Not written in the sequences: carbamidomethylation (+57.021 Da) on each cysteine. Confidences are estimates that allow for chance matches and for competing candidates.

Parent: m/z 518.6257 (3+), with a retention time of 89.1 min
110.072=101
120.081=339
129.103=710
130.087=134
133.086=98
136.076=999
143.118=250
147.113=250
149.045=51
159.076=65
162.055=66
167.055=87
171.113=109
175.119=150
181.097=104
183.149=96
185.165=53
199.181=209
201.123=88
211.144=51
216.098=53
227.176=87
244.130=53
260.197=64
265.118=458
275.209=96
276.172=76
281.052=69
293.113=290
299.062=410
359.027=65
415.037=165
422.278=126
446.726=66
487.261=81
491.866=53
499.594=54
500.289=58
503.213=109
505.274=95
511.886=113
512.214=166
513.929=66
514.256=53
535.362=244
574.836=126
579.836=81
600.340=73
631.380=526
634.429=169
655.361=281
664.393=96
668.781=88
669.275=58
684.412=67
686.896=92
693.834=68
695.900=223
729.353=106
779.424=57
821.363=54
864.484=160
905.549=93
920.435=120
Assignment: YQ(deam)LDKDGVVLFKK (99%)
Modified residues: deamidation on Q2
Elemental formula: C73H116N16O21
Calculated monoisotopic mass: 1552.8501 Da
Error: +3.3 ppm
Share of listed intensity explained: 54%
Protein match: Protein disulfide-isomerase (P4HB, P07237)
Location: 196-208
Species: Homo sapiens
Precursor neutral mass: 1552.855 Da
Fragment matches: 120.081 [imm(F)]; 129.103 [y1-H2O]; 130.087 [y1-NH3]; 136.076 [imm(Y)]; 147.113 [y1]; 244.130 [int(DK)]; 265.118 [a2]; 275.209 [y2]; 276.172 [int(FK)]; 293.113 [b2]; 422.278 [y3]; 503.213 [b4-H2O]; 535.362 [y4]; 574.836 [y10 2+]; 631.380 [y11 2+]; 634.429 [y5]; 686.896 [y12-H2O 2+]; 695.900 [y12 2+]; 821.363 [b7]; 905.549 [y8]; 920.435 [b8]

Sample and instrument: Species sampled: Homo sapiens. Recorded for this sample: material: glioblastoma cell line cells. Acquired with HCD fragmentation.